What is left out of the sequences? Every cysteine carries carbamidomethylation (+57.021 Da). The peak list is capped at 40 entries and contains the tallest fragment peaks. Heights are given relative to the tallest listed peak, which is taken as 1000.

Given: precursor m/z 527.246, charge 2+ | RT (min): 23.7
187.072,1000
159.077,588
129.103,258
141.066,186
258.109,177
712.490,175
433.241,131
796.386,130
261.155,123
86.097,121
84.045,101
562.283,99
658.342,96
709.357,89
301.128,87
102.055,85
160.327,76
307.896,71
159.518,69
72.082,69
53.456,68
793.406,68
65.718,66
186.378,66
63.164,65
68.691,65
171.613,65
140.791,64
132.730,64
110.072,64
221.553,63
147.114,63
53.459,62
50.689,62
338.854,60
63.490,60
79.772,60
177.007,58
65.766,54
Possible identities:
- GEASFETANK [near certain, 99%]
PTMs: none; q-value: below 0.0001; Measured neutral mass: 1052.477 Da
Labelled peaks: 187.072 b2, 159.077 a2, 129.103 y1-H2O, 258.109 b3, 433.241 y4, 796.386 y7, 261.155 y2, 84.045 Imm-E-H2O, 562.283 y5, 709.357 y6, 102.055 Imm-E, 147.114 y1

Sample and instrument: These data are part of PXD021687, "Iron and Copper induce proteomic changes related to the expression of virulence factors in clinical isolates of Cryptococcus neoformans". Species sampled: Cryptococcus neoformans VNI. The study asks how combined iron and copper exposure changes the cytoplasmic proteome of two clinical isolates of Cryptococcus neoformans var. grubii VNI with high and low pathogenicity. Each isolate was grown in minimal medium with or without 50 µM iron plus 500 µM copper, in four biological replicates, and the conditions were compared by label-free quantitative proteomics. The digesting enzyme was trypsin. Tandem mass spectra were obtained on Q Exactive HF.